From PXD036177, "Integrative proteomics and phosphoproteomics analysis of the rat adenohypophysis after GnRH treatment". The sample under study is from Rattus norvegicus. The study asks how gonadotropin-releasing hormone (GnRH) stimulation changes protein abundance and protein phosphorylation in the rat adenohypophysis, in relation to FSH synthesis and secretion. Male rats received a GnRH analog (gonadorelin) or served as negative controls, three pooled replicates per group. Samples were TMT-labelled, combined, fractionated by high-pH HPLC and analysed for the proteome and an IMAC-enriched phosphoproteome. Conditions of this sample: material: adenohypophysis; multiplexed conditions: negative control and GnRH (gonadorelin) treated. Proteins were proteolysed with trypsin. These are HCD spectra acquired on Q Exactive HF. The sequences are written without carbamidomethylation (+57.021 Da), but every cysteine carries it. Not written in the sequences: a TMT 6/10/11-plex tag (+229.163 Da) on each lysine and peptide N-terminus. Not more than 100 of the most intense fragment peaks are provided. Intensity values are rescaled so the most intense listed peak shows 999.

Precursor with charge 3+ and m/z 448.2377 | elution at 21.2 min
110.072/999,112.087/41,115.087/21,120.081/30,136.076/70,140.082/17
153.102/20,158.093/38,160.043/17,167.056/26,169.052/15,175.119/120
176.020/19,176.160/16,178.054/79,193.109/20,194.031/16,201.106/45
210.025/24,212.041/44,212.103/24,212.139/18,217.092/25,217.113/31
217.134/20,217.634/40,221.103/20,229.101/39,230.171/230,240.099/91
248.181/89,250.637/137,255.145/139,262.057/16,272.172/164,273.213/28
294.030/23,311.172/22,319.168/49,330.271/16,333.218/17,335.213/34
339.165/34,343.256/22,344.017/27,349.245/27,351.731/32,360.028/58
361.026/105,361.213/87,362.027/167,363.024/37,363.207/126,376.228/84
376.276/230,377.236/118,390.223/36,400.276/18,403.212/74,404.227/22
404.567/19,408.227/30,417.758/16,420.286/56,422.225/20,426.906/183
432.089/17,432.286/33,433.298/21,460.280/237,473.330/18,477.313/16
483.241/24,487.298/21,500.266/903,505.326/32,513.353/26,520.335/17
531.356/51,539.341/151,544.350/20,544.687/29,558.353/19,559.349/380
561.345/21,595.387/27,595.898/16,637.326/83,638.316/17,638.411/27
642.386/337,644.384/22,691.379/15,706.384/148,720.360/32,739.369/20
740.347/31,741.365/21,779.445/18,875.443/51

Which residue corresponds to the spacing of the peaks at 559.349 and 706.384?
Subtraction gives 147.035, which matches the residue mass of methionine (M) with oxidation (147.035).

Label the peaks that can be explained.
- 110.072: Imm-H
- 500.266: y4
- 559.349: b3
- 642.386: b4-CH4SO
- 460.280: b2
- 230.171: whole tag
- 426.906: p-CH4SO+++
- 272.172: y2
- 706.384: b4
- 255.145: y2-NH3
- 250.637: y4++
- 175.119: y1
- 361.213: b1
- 637.326: y5
- 403.212: y3
- 531.356: a3
- 319.168: y5++
- 201.106: int PM-CO
- 112.087: Imm-R-NH3
- 229.101: int PM
- 158.093: y1-NH3
- 432.286: a2
- 720.360: y6-CH4SO
- 483.241: y4-NH3
- 422.225: b5++
- 779.445: b5-CH4SO
- 333.218: a1

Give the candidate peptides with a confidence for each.
MVVM(ox)HPMPR - almost certain

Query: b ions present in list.
b1, b2, b3, b4 and b5.

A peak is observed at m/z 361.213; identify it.
The signal at m/z 361.213 corresponds to b1, namely the first residue (M), charge 1+.

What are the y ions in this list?
y1, y2, y3, y4 and y5.

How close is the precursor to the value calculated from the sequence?
Theoretical m/z 448.2380; mass error -0.7 ppm.